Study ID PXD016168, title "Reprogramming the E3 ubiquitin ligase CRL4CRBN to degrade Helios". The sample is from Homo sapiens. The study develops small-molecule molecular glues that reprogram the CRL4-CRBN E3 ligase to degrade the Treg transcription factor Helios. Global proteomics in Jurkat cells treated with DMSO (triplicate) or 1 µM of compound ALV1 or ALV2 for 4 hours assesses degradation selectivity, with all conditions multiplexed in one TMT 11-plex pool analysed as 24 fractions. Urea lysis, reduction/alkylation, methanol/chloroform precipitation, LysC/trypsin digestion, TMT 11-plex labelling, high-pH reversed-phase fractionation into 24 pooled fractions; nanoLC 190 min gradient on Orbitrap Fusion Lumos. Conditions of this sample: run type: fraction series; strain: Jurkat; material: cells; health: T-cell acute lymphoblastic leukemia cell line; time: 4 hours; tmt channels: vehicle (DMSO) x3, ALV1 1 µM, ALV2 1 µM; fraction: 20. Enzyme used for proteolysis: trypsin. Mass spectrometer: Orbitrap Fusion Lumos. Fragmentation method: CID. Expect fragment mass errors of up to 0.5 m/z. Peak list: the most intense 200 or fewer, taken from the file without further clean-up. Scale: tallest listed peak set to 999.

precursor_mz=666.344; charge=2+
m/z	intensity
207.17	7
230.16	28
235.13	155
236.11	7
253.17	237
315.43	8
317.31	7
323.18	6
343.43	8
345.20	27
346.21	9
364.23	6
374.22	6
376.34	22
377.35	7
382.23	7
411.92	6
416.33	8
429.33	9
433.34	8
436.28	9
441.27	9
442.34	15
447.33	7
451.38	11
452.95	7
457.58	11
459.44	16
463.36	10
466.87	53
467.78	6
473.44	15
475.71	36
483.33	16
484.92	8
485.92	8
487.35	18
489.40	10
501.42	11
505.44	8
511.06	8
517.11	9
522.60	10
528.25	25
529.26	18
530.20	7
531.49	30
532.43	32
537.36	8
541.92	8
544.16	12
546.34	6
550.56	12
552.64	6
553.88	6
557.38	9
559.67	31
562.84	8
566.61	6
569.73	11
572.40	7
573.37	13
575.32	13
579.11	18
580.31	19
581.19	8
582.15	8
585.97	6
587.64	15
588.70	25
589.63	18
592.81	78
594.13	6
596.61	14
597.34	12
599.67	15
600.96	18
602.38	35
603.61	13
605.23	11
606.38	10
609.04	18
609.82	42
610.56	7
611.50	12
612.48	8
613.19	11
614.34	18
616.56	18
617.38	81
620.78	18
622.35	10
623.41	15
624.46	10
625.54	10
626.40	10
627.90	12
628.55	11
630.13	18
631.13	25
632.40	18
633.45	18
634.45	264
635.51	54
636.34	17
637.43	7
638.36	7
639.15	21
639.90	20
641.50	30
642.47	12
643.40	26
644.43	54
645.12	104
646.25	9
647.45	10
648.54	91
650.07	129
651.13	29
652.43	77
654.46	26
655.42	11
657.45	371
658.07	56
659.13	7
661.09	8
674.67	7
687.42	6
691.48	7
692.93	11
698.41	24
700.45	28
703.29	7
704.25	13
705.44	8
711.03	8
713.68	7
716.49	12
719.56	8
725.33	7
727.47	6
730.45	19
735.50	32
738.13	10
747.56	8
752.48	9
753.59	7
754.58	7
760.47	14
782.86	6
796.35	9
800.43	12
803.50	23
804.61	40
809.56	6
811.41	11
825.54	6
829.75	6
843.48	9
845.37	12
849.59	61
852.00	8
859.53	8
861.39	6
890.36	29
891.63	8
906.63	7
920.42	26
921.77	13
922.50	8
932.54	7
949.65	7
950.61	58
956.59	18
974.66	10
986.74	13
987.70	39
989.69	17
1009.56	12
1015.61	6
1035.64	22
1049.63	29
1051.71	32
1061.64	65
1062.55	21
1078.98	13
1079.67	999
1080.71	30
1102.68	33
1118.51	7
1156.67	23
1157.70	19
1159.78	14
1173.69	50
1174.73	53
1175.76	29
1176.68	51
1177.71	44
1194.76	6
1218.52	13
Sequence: (tmt)-SGLFTNTEPH - very high, 99%
Modifications: a TMT 6/10/11-plex tag on the N-terminus
Elemental formula: C56[13C]4H91N14[15N]O19
Theoretical neutral mass: 1330.6720 Da
Bonds covered: 6 of 9
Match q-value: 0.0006
Species: Homo sapiens
Measured neutral mass: 1330.673 Da
Annotation:
ion	m/z
y2 +PH	253.17
y6	698.41
b4	634.45
b5 +T	735.50
b6 +N	849.59
b7 +T	950.61
b8 +E	1079.67
b9 +P	1176.68
y2-H2O	235.13
b4-NH3	617.38
b8-H2O	1061.64
precursor-H2O++	657.45
b4 13C	635.51
b8 13C	1080.71
b9 13C	1177.71